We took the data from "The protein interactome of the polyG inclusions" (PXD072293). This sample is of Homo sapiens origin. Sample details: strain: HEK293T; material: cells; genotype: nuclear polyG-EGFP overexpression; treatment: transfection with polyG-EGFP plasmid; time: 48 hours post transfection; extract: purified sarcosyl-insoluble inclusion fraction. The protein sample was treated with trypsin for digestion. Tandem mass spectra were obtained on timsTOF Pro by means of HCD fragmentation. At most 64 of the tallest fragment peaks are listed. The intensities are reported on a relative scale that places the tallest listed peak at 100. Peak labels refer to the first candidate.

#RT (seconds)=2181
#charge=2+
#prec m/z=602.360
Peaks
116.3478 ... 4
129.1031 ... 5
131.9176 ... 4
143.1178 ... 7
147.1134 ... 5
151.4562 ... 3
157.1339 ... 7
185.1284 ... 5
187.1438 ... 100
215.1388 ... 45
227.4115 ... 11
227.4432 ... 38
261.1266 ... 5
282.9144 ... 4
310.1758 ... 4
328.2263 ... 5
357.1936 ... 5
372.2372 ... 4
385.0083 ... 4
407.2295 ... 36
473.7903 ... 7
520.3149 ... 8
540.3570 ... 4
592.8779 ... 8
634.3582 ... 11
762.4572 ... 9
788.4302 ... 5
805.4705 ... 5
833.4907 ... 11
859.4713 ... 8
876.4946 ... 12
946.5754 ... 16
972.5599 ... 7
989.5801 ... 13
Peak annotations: [(129.1031, "y1-H2O"), (147.1134, "y1"), (157.1339, "int(LA-CO)"), (185.1284, "int(LA)"), (187.1438, "a2"), (215.1388, "b2"), (261.1266, "int(PY)"), (310.1758, "y2"), (328.2263, "b3"), (407.2295, "y3"), (520.3149, "y4"), (634.3582, "y5"), (788.4302, "y6-NH3"), (859.4713, "y7-NH3"), (876.4946, "y7"), (972.5599, "y8-NH3"), (989.5801, "y8")]
Possible peptides:
  TLLAK(carb)NLPYK [90%]
Calculated monoisotopic mass: 1202.7023 Da
Intensity explained: 66%
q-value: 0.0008
Species: Homo sapiens
Precursor neutral mass: 1202.705 Da
Order not fixed by the main ion series: T1-L2, A4-K5